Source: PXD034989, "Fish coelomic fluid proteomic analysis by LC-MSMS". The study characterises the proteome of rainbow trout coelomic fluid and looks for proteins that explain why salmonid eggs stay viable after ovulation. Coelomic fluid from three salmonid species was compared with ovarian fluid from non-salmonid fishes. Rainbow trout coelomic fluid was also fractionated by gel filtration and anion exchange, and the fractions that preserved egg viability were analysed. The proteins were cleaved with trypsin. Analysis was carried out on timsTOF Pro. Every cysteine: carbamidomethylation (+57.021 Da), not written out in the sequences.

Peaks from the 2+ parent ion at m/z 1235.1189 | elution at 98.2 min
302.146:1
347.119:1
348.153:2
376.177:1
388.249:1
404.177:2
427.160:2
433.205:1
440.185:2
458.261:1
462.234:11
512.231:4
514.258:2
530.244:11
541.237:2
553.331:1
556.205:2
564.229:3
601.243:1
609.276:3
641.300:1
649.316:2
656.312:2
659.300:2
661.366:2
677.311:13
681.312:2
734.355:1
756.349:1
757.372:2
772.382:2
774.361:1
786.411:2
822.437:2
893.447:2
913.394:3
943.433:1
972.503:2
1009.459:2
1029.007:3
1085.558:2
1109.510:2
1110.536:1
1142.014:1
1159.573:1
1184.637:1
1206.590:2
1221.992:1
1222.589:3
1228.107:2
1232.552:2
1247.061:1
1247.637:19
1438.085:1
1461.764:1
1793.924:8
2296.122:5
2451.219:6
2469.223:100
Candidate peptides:
* TAELDFPSFTIPLTDLVM(ox)PSMK (highly likely, 90%)
Precursor error: +0.6 ppm
Matched intensity: 67%
Bond coverage: 8 of 21
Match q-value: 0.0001
Observed mass: 2468.223 Da
Marked peaks: 462.234: y4, 609.276: y5 +M(ox), 1247.637: y11, 1461.764: y13 +TI, 530.244: b5, 677.311: b6 +F, 774.361: b7 +P, 1109.510: b10 +SFT, 1222.589: b11 +I, 348.153: y3-17, 512.231: b5-18, 659.300: b6-18, 756.349: b7-18, 649.316: a6, 2469.223: precursor, 433.205: PSFT internal